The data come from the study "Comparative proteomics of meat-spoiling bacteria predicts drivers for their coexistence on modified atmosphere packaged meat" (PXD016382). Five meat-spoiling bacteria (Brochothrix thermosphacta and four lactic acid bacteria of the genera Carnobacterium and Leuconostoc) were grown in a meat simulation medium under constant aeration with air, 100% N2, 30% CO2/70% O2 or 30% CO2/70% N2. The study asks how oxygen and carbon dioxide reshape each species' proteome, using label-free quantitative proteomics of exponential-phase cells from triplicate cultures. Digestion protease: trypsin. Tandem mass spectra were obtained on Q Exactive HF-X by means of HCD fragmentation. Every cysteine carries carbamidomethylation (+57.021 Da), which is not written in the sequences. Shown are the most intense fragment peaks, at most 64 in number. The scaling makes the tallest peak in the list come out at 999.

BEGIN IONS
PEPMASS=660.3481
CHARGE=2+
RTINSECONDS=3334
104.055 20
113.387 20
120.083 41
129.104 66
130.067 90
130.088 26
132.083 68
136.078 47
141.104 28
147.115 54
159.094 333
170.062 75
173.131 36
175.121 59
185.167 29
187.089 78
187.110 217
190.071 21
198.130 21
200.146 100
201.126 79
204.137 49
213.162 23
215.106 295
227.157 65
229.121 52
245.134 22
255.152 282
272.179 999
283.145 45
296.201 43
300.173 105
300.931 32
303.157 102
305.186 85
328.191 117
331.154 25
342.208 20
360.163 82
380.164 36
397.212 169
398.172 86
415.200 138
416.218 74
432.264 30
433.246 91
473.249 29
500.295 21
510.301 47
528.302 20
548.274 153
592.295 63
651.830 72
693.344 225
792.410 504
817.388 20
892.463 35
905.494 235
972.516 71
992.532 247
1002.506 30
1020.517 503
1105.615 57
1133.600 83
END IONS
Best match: WIDLMIDQTGK, probability 0.99
Formula: C59H94N14O18S | Monoisotopic mass: 1318.6591 Da | Precursor mass error: +17.1 ppm | Intensity explained: 59%
Ions assigned: {"immonium M": 104.055, "y1-H2O": 129.104, "y1-NH3": 130.088, "y1": 147.115, "immonium W": 159.094, "y2-NH3": 187.110, "internal ID-CO": 201.126, "y2": 204.137, "internal ID": 229.121, "internal LM": 245.134, "a2": 272.179, "b2": 300.173, "y3": 305.186, "internal IDL": 342.208, "internal DLM": 360.163, "b3": 415.200, "y4-NH3": 416.218, "y4": 433.246, "internal IDLM": 473.249, "y5": 548.274, "precursor-NH3^2": 651.830, "y7": 792.410, "y8": 905.494, "y9-H2O": 1002.506, "y9": 1020.517, "y10": 1133.600}
Likely also present: DVLSIVTCSAVR/2 at m/z 660.36, with y1 175.121, b2 215.106, b3 328.191, y4 432.264, y5 592.295, y6 693.344, y9 992.532, y10 1105.615